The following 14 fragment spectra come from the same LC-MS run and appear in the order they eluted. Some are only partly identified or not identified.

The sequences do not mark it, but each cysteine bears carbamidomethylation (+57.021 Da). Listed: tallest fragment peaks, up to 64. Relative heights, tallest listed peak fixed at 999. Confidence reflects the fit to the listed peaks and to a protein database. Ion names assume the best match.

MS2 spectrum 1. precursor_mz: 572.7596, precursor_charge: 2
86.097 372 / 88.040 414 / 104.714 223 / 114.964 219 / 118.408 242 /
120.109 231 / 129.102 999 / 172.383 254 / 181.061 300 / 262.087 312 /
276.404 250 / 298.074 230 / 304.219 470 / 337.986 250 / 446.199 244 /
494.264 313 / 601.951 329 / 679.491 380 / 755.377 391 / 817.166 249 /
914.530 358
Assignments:
494.264 y4
755.377 y6 +NF
262.087 b2 +NM[+15.9949]
129.102 y1-H2O
86.097 imm(L/I)
Candidate: NM[+15.9949]QNFSM[+15.9949]LK
Probability correct: 0.90
Precursor error: -0.5 ppm | Backbone bonds with an ion: 3 of 8 | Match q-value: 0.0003 | Observed mass: 1143.505 Da

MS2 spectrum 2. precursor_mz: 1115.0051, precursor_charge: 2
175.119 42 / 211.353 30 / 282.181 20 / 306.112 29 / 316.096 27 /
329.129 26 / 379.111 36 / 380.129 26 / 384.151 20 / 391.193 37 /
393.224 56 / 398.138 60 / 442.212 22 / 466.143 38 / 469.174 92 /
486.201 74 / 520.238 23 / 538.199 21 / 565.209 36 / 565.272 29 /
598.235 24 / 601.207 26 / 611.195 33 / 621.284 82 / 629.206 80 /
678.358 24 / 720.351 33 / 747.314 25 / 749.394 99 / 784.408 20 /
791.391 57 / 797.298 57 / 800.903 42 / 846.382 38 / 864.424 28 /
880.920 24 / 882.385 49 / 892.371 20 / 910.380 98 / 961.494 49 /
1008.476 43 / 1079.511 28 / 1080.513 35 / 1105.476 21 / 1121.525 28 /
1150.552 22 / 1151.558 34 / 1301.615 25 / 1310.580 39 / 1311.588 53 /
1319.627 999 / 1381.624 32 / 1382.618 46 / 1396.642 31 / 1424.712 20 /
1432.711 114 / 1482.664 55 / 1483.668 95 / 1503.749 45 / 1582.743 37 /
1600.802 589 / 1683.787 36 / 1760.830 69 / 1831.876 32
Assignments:
175.119 y1 +R
391.193 y3 +SE
520.238 y4 +E
621.284 y5 +T
720.351 y6 +V
791.391 y7 +A
961.494 y9 +GL
1121.525 y10 +C
1319.627 y12 +PT
1432.711 y13 +L
1503.749 y14 +A
1600.802 y15 +P
800.903 y15++
1760.830 y16 +C
880.920 y16++
1831.876 y17 +A
398.138 b3 +YSM[+15.9949]
469.174 b4 +A
629.206 b5 +C
797.298 b7 +PA
910.380 b8 +L
1301.615 y12-H2O
380.129 b3-H2O
565.209 b5-CH4SO
611.195 b5-H2O
846.382 b8-CH4SO
892.371 b8-H2O
601.207 a5
882.385 a8
282.181 internal-PAL
306.112 internal-SM[+15.9949]A
329.129 internal-ACP
379.111 internal-M[+15.9949]AC
442.212 internal-CPAL
466.143 internal-SM[+15.9949]AC
Candidate: YSM[+15.9949]ACPALPTCGLAVTESER
Probability correct: 0.99
Precursor error: +2.0 ppm | Backbone bonds with an ion: 14 of 19 | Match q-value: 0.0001 | Observed mass: 2227.996 Da

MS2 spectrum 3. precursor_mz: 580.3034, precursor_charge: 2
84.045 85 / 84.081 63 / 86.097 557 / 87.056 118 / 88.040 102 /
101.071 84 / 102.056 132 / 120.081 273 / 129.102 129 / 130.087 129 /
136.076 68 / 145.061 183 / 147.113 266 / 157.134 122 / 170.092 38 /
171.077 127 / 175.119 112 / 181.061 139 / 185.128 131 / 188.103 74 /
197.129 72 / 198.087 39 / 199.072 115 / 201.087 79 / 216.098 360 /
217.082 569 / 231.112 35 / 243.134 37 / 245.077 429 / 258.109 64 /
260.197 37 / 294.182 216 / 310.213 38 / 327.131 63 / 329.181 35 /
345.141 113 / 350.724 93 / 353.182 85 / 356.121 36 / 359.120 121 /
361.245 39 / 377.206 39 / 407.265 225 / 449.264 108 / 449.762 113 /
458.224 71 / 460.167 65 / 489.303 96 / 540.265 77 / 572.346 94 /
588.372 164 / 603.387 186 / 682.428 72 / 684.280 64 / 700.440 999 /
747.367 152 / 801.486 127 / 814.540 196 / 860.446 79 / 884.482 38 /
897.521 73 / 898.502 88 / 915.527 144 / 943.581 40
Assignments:
147.113 y1 +K
294.182 y2 +F
407.265 y3 +L
603.387 y5 +PV
700.440 y6 +P
350.724 y6++
801.486 y7 +T
915.527 y8 +N
245.077 b2 +DE
359.120 b3 +N
460.167 b4 +T
129.102 y1-H2O
130.087 y1-NH3
489.303 y4-NH3
897.521 y8-H2O
898.502 y8-NH3
449.264 y8-H2O++
88.040 a1
217.082 a2
188.103 internal-NT-CO
197.129 internal-PV
198.087 internal-NT-H2O
216.098 internal-NT
310.213 internal-PVL
327.131 internal-ENT-H2O
345.141 internal-ENT
84.045 imm(E-H2O)
84.081 imm(K-NH3)
86.097 imm(L/I)
87.056 imm(N)
102.056 imm(E)
120.081 imm(F)
449.762 y8-H2O++ isotope
Candidate: DENTPPVLFK
Probability correct: 0.99
Precursor error: +0.1 ppm | Backbone bonds with an ion: 7 of 9 | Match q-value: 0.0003 | Observed mass: 1158.592 Da

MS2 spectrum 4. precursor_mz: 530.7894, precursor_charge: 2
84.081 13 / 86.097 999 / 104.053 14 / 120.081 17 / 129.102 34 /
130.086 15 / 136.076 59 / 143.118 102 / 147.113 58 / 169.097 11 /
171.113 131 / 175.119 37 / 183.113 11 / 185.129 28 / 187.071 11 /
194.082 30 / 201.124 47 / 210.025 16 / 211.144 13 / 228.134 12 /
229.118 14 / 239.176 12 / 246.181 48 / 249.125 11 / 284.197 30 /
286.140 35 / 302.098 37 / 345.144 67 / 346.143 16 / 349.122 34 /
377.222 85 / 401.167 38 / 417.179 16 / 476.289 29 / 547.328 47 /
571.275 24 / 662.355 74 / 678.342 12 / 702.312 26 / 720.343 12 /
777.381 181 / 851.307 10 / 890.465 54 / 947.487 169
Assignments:
147.113 y1 +K
246.181 y2 +V
377.222 y3 +M
476.289 y4 +V
547.328 y5 +A
662.355 y6 +D
777.381 y7 +D
890.465 y8 +L
947.487 y9 +G
171.113 b2 +LG
284.197 b3 +L
129.102 y1-H2O
130.086 y1-NH3
143.118 a2
187.071 internal-DA
201.124 internal-LD-CO
229.118 internal-LD
286.140 internal-GLD
302.098 internal-DDA
401.167 internal-GLDD
417.179 internal-DAVM
84.081 imm(K-NH3)
86.097 imm(L/I)
104.053 imm(M)
Candidate: LGLDDAVMVK
Probability correct: 0.99
Precursor error: +0.8 ppm | Backbone bonds with an ion: 9 of 9 | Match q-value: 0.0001 | Observed mass: 1059.564 Da

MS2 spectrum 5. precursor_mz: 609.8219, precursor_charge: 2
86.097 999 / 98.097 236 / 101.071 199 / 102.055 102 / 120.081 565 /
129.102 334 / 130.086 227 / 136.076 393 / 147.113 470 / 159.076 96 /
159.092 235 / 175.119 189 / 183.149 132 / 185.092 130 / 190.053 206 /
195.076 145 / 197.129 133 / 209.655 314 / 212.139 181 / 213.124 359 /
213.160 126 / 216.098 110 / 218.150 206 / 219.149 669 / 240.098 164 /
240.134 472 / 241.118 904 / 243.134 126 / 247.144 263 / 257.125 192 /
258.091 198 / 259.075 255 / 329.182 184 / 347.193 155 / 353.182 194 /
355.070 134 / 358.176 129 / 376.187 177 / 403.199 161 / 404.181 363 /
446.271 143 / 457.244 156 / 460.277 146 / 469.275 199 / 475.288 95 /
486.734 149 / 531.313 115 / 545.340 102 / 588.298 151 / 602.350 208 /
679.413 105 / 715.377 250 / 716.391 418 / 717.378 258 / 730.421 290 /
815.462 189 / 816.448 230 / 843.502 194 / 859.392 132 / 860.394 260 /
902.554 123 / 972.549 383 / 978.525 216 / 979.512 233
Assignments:
147.113 y1 +K
475.288 y4 +NTL
129.102 y1-H2O
130.086 y1-NH3
101.071 a1
86.097 imm(L/I)
102.055 imm(E)
Candidate: QMLEEINTLK
Probability correct: 0.60
Observed mass: 1217.629 Da

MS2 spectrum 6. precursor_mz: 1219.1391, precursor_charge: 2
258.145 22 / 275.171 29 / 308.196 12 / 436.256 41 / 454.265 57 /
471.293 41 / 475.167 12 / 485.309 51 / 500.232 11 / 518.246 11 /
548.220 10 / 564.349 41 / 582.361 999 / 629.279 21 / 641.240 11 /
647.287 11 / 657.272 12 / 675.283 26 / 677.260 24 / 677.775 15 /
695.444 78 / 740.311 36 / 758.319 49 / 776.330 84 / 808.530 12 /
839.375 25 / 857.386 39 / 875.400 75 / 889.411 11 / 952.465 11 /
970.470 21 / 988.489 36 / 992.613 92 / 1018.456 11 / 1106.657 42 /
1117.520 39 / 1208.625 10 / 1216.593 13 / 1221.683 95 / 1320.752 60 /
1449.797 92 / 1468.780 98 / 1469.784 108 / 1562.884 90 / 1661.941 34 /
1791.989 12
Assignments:
275.171 y2 +QK
485.309 y4 +PI
582.361 y5 +P
695.444 y6 +L
808.530 y7 +L
992.613 y9 +PS
1106.657 y10 +N
1221.683 y11 +D
1320.752 y12 +V
1449.797 y13 +E
1562.884 y14 +I
1661.941 y15 +V
518.246 b5
647.287 b6 +E
776.330 b7 +E
875.400 b8 +V
988.489 b9 +I
1117.520 b10 +E
1216.593 b11 +V
258.145 y2-NH3
500.232 b5-H2O
629.279 b6-H2O
758.319 b7-H2O
857.386 b8-H2O
970.470 b9-H2O
308.196 internal-LPP
436.256 internal-PPIQ
475.167 internal-TDEE
Candidate: VTTTDEEVIEVDNPSLLPPIQK
Probability correct: 0.99
Precursor error: +0.0 ppm | Backbone bonds with an ion: 14 of 21 | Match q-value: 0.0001 | Observed mass: 2436.264 Da

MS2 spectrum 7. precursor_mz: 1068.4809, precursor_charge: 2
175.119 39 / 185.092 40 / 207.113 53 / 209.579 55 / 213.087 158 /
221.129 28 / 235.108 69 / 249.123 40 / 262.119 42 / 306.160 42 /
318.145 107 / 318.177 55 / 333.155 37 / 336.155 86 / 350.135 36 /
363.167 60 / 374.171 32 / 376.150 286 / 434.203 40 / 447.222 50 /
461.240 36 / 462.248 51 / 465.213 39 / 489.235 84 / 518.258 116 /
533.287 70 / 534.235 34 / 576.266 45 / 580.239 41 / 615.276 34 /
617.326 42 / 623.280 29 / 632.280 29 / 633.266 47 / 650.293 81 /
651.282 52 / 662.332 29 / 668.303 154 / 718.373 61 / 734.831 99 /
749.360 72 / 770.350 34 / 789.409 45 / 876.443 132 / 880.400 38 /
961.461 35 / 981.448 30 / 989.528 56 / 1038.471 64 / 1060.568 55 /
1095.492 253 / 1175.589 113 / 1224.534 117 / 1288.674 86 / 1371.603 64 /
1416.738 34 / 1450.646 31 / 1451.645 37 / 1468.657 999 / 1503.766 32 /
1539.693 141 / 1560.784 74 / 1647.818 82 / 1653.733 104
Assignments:
175.119 y1 +R
306.160 y2 +M
462.248 y4 +GV
533.287 y5 +A
662.332 y6 +E
749.360 y7 +S
880.400 y8 +M
981.448 y9 +T
1038.471 y10 +G
1095.492 y11 +G
1224.534 y12 +E
1371.603 y13 +F
1468.657 y14 +P
734.831 y14++
1539.693 y15 +A
770.350 y15++
1653.733 y16 +N
235.108 b2 +SF
336.155 b3 +T
668.303 b6 +FNA
1450.646 y14-H2O
318.145 b3-H2O
465.213 b4-H2O
580.239 b5-NH3
650.293 b6-H2O
651.282 b6-NH3
207.113 a2
221.129 internal-FT-CO
249.123 internal-FT
262.119 internal-FN
333.155 internal-FNA
363.167 internal-TFN
374.171 internal-PFE
434.203 internal-TFNA
1451.645 y14-H2O isotope
Candidate: SFTFNAPFEGGTMSEAGVMR
Probability correct: 0.99
Precursor error: +1.0 ppm | Backbone bonds with an ion: 17 of 19 | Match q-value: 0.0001 | Observed mass: 2134.947 Da

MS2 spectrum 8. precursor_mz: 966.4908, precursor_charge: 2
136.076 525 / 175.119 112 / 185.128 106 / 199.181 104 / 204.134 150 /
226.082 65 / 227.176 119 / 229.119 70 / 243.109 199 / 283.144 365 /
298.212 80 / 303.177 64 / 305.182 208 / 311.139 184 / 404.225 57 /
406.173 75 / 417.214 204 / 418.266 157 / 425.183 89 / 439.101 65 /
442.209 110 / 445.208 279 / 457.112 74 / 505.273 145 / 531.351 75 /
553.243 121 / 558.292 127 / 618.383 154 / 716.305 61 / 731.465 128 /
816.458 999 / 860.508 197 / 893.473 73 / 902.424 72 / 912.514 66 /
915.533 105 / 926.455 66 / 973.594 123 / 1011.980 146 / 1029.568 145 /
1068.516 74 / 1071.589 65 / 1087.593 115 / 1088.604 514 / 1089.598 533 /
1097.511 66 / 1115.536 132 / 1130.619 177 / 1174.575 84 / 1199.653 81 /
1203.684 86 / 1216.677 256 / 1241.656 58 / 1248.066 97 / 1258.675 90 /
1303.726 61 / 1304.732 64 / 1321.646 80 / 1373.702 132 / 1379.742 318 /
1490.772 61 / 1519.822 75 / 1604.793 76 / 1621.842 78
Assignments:
204.134 y2 +GK
305.182 y3 +T
418.266 y4 +L
531.351 y5 +L
618.383 y6 +S
731.465 y7 +L
860.508 y8 +E
973.594 y9 +I
1216.677 y11 +QD
1379.742 y12 +Y
1621.842 y14 +NQ
311.139 b2 +YF
425.183 b3 +N
553.243 b4 +Q
716.305 b5 +Y
1071.589 y10-NH3
1199.653 y11-NH3
1490.772 y13-NH3
283.144 a2
199.181 internal-LL-CO
227.176 internal-LL
229.119 internal-DI
243.109 internal-NQ
406.173 internal-NQY
136.076 imm(Y)
Candidate: YFNQYQDIELSLLTGK
Probability correct: 0.99
Precursor error: -0.3 ppm | Backbone bonds with an ion: 12 of 15 | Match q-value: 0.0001 | Observed mass: 1930.967 Da

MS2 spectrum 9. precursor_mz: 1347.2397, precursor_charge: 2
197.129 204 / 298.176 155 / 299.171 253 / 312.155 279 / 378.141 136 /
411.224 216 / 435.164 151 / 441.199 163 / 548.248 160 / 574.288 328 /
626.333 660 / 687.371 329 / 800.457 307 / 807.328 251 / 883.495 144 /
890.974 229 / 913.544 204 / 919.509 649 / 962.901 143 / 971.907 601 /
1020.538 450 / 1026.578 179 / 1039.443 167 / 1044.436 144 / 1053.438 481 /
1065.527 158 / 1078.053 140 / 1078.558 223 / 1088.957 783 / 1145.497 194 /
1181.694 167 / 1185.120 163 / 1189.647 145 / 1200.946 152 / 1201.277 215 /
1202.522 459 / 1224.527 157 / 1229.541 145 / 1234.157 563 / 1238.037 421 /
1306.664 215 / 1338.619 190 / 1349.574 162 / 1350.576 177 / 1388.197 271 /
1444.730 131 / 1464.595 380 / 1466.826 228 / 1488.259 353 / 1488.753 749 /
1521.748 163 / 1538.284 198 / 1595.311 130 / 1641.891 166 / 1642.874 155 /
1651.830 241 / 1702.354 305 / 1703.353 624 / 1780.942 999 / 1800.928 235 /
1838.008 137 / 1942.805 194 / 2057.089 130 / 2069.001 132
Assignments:
1466.826 y13
1780.942 y16 +PGC
890.974 y16++
2057.089 y18 +YI
1234.157 y22++
800.457 b7
913.544 b8 +I
1020.538 y18-NH3++
Candidate: LIPVDVYIPGCPPRPEAIFDAIIK
Probability correct: 0.60
Observed mass: 2692.465 Da

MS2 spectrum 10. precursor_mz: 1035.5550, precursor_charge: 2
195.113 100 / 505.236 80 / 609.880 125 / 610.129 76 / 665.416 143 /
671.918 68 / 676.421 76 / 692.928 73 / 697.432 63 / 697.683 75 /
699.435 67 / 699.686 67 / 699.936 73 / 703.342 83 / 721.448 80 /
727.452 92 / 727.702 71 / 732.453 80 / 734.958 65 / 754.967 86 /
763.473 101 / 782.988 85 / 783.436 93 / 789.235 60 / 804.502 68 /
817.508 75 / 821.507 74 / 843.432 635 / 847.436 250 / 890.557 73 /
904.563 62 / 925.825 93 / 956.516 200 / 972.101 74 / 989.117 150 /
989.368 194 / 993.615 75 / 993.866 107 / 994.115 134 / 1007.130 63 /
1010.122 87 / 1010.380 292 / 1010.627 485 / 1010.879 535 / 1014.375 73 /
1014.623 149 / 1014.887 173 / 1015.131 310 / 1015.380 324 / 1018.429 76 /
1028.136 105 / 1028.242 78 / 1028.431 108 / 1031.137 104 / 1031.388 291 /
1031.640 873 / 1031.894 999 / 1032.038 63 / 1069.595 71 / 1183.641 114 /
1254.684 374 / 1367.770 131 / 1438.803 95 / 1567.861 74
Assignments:
505.236 y5
843.432 y8 +PQL
956.516 y9 +L
1069.595 y10 +L
1183.641 y11 +N
1254.684 y12 +A
1367.770 y13 +I
1438.803 y14 +A
703.342 b7
Candidate: MTSALQAIANLLPQLSGGER
Probability correct: 0.90
Precursor error: +0.7 ppm | Backbone bonds with an ion: 8 of 19 | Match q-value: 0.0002 | Observed mass: 2069.095 Da

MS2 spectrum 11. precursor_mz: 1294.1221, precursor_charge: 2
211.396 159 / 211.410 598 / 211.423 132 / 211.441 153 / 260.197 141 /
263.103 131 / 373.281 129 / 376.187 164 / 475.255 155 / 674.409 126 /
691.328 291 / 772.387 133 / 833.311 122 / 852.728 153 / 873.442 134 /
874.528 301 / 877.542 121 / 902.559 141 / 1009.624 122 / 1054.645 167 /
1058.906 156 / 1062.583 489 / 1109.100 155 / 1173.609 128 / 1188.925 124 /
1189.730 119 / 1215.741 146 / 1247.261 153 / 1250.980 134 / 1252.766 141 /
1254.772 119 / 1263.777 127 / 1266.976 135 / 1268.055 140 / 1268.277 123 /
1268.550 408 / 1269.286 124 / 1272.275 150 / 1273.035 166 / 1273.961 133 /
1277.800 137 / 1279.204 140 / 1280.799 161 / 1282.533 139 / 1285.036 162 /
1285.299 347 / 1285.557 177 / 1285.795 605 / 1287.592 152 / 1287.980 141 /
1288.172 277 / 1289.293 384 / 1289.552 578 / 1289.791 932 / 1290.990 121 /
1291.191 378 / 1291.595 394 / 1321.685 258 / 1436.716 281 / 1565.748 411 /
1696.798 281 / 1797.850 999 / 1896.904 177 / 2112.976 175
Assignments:
260.197 y2 +LK
373.281 y3 +L
674.409 y6 +SDV
874.528 y8 +SL
1062.583 y10 +GM
1321.685 y12 +MQ
1436.716 y13 +D
1565.748 y14 +E
1696.798 y15 +M
1797.850 y16 +T
1896.904 y17 +V
2112.976 y19 +DT
263.103 b2 +FD
376.187 b3 +I
475.255 b4 +V
691.328 b6 +DT
1173.609 y11-NH3
772.387 b7-H2O
873.442 b8-H2O
Candidate: FDIVDTVTMEDMQGMSLSDVLLK
Probability correct: 0.99
Precursor error: +1.1 ppm | Backbone bonds with an ion: 14 of 22 | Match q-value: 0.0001 | Observed mass: 2586.230 Da

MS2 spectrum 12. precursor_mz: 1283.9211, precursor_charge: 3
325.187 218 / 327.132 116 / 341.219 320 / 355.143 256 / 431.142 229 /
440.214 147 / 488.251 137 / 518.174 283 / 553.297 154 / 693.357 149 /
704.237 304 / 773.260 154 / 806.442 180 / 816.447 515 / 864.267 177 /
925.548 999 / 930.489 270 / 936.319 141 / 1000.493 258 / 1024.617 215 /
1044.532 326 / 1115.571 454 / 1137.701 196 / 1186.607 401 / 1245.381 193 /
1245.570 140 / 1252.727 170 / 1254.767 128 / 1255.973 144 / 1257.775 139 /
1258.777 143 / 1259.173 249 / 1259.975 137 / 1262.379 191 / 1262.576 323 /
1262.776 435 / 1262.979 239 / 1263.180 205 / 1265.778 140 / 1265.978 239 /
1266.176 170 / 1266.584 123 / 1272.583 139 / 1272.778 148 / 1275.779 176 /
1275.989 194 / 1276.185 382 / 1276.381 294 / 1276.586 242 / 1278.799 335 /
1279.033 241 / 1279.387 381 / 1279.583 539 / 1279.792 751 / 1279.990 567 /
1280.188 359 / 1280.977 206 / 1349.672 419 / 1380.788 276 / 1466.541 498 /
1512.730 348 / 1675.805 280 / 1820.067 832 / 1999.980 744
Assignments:
816.447 y8
930.489 y9 +N
1044.532 y10 +N
1115.571 y11 +A
1186.607 y12 +A
1349.672 y13 +Y
1512.730 y14 +Y
1675.805 y15 +Y
1999.980 y18 +PNL
1000.493 y18++
431.142 b4
518.174 b5 +S
704.237 b7 +GE
864.267 b8 +C
1466.541 b13
325.187 internal-IPN
327.132 internal-PDN
341.219 internal-NLI
440.214 internal-PDNL
488.251 internal-PNLY
553.297 internal-PDNLI
Candidate: [-17.0265]-QMGMSGECYPDNLIGTIPNLYYYAANNPSEATIAK
Probability correct: 0.90
Precursor error: +1.1 ppm | Backbone bonds with an ion: 14 of 34 | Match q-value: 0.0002 | Observed mass: 3848.741 Da

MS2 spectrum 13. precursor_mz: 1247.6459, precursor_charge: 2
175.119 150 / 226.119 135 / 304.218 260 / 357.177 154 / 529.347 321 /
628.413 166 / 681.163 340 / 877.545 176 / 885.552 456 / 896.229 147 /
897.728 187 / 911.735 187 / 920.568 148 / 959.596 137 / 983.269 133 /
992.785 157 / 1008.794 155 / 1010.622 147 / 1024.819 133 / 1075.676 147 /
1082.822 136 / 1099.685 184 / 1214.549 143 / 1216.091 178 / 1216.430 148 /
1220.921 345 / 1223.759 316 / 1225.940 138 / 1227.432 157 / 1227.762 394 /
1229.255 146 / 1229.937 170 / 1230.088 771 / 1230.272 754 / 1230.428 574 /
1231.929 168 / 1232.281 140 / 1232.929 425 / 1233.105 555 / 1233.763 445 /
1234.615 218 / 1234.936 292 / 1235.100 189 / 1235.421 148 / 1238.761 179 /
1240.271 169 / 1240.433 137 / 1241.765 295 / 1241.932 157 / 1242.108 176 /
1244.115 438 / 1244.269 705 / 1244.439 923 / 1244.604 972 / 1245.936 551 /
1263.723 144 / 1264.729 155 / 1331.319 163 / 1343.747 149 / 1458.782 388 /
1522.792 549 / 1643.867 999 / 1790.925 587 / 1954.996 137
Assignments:
175.119 y1 +R
529.347 y5
628.413 y6 +V
885.552 y9 +ASV
1099.685 y11 +TI
1343.747 y13 +ED
1458.782 y14 +D
1643.867 y16 +GQ
1790.925 y17 +F
Candidate: AIAGLDYFGQDEDTIASVVGALLR
Probability correct: 0.90
Precursor error: +0.9 ppm | Backbone bonds with an ion: 9 of 23 | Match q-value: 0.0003 | Observed mass: 2493.277 Da

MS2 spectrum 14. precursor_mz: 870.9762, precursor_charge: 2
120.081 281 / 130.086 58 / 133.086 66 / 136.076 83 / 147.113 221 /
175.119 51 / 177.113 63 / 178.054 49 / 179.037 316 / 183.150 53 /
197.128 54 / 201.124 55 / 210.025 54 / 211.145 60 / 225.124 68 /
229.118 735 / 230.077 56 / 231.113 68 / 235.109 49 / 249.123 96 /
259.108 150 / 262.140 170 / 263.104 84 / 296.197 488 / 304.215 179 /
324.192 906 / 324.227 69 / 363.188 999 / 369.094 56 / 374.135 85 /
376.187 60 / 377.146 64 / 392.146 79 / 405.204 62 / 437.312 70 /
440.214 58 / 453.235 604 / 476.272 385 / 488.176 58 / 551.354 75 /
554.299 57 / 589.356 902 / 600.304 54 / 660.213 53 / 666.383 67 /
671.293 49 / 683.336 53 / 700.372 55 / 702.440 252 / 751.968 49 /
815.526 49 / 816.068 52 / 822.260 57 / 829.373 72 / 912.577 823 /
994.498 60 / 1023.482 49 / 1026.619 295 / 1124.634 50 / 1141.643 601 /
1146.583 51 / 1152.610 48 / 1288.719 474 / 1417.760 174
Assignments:
147.113 y1 +K
262.140 y2 +D
363.188 y3 +T
476.272 y4 +I
589.356 y5 +L
702.440 y6 +I
815.526 y7 +L
912.577 y8 +P
1026.619 y9 +N
1141.643 y10 +D
1288.719 y11 +F
1417.760 y12 +E
225.124 b2 +[-17.0265]-QL
324.192 b3 +V
453.235 b4 +E
600.304 b5 +F
829.373 b7 +DN
130.086 y1-NH3
700.372 y12-H2O++
197.128 a2
296.197 a3
183.150 internal-PL-CO
201.124 internal-VE-CO
211.145 internal-PL
229.118 internal-VE
230.077 internal-DN
235.109 internal-FD-CO
263.104 internal-FD
324.227 internal-PLI
374.135 internal-EFD-H2O
376.187 internal-VEF
377.146 internal-FDN
392.146 internal-EFD
437.312 internal-PLIL
440.214 internal-DNPL
120.081 imm(F)
Candidate: [-17.0265]-QLVEFDNPLILITDK
Probability correct: 0.99
Precursor error: +1.9 ppm | Backbone bonds with an ion: 13 of 14 | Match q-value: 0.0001 | Observed mass: 1739.938 Da

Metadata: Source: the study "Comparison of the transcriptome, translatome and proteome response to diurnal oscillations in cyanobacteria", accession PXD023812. The sample material stems from Synechocystis sp. PCC 6803 substr. GT-I. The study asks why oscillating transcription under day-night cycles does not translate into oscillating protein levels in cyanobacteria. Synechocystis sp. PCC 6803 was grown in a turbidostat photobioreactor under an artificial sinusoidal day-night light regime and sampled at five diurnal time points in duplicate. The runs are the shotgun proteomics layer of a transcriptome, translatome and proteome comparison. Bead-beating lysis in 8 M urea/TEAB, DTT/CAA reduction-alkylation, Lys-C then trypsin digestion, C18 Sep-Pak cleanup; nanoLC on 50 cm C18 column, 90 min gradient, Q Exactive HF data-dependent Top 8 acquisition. Sample details: strain: PCC 6803 substrain GT-I; material: cells; medium: BG-11; setting: turbidostat photobioreactor, artificial day-night light regime, 7% CO2. The protein sample was treated with trypsin for digestion. The instrument was Q Exactive HF, and the fragmentation method was HCD.